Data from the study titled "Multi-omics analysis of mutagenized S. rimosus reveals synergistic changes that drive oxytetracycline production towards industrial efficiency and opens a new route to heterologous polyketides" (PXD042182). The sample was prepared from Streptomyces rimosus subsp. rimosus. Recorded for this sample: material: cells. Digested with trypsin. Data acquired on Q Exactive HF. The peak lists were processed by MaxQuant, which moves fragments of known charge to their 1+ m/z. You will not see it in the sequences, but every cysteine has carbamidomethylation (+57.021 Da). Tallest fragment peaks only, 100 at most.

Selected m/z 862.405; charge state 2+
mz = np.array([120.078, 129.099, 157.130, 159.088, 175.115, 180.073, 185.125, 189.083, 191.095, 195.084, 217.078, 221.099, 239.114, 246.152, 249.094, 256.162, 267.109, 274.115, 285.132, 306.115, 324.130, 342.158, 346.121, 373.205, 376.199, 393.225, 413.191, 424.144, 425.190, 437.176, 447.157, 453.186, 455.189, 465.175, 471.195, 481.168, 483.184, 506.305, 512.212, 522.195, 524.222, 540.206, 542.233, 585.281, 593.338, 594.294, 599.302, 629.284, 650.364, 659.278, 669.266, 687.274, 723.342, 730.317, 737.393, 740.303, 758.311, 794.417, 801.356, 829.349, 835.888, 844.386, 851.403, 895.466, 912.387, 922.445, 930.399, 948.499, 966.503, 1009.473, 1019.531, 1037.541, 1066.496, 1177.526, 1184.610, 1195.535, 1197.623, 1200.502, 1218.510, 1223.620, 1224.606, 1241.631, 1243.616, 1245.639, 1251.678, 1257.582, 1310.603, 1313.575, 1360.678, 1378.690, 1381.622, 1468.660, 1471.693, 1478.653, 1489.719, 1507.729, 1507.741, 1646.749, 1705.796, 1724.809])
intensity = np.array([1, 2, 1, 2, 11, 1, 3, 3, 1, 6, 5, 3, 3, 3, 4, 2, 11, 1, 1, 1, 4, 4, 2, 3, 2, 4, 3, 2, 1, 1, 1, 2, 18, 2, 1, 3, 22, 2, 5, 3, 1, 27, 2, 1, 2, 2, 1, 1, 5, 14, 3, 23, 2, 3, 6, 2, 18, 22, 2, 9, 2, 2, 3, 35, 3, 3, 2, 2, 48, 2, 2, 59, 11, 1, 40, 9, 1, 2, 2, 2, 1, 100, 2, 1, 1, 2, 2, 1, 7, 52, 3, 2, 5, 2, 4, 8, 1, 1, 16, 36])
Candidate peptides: {"SEEHGFAATGSGSLFAR": "99%"}
Modified residues: none | Elemental formula: C74H110N22O26 | Calculated mass: 1722.7962 Da | Intensity explained: 76% | Cleavages seen: 14 of 16 | From protein: Proteasome subunit beta (prcB, A0ABY3ZBB1) | Position in protein: 156-172 | Protein's organism: Streptomyces rimosus | Precursor neutral mass: 1722.795 Da | Residues the ladder does not order: S1-E2, A16-R17
Assignments: 239.114 [EH-CO internal], 267.109 [EH internal], 324.130 [EHG internal], 342.158 [HGF internal], 346.121 [b3], 376.199 [y3-NH3], 393.225 [y3], 413.191 [HGFA internal], 455.189 [a4], 465.175 [b4-H2O], 483.184 [b4], 506.305 [y4], 512.212 [a5], 522.195 [b5-H2O], 540.206 [b5], 593.338 [y5], 650.364 [y6], 659.278 [a6], 669.266 [b6-H2O], 687.274 [b6], 730.317 [a7], 737.393 [y7], 740.303 [b7-H2O], 758.311 [b7], 794.417 [y8], 801.356 [a8], 829.349 [b8], 895.466 [y9], 912.387 [b9-H2O], 930.399 [b9], 948.499 [y10-H2O], 966.503 [y10], 1019.531 [y11-H2O], 1037.541 [y11], 1184.610 [y12], 1200.502 [b13-H2O], 1218.510 [b13], 1223.620 [y13-H2O], 1224.606 [y13-NH3], 1241.631 [y13], 1313.575 [b14-H2O], 1360.678 [y14-H2O], 1378.690 [y14], 1478.653 [b15], 1489.719 [y15-H2O], 1507.729 [y15]